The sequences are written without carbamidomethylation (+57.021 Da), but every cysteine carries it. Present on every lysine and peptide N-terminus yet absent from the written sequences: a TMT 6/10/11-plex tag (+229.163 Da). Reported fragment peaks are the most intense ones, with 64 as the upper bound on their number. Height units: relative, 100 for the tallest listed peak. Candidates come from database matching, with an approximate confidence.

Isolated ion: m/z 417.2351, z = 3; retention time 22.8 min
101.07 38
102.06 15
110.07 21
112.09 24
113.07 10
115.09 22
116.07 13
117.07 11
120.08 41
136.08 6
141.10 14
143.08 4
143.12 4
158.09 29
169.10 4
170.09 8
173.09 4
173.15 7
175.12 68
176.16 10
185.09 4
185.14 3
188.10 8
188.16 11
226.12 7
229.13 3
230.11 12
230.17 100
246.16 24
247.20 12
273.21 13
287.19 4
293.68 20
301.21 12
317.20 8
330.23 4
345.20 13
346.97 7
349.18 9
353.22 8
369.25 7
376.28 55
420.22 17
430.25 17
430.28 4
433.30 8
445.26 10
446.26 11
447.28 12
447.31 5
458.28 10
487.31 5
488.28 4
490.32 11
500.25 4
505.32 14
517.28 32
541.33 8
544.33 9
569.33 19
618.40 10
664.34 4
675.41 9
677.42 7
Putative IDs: {"AERFPASSR": "high, 99%"}
Mods: only the fixed ones; Elemental formula: C51[13C]4H89N16[15N]O16; Monoisotopic mass: 1248.6778 Da; Bond coverage: 7 of 8; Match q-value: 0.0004; Precursor neutral mass: 1248.683 Da; Stretches of unproven order: none
Peak assignments: 230.17 is cleaved tag; 175.12 is y1; 120.08 is immonium F; 517.28 is y5; 158.09 is y1-NH3; 112.09 is immonium R-NH3; 293.68 is b3^2; 569.33 is b3-NH3; 430.25 is b2; 420.22 is y4; 102.06 is immonium E; 273.21 is a1; 301.21 is b1; 349.18 is y3; 500.25 is y5-NH3; 664.34 is y6

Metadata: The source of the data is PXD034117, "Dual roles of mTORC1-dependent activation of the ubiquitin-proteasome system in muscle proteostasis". The biological source of the sample is Mus musculus. The proteins had been digested by trypsin. Note that the instrument was Q Exactive HF.